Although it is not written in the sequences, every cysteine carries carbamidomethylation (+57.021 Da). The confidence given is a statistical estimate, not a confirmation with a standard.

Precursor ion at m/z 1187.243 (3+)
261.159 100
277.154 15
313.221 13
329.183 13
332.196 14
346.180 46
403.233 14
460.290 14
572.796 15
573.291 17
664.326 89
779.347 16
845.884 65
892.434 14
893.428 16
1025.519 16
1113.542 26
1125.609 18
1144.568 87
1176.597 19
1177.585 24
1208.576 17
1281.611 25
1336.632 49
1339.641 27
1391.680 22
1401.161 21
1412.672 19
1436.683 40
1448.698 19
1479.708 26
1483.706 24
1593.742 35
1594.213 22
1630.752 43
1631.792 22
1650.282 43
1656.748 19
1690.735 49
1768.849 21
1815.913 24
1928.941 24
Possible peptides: no reliable match
Precursor neutral mass: 3558.707 Da

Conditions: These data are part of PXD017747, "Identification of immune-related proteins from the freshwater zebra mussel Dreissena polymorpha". The biological material was derived from Dreissena polymorpha. The sample was digested using trypsin. For these measurements the instrument was Q Exactive HF.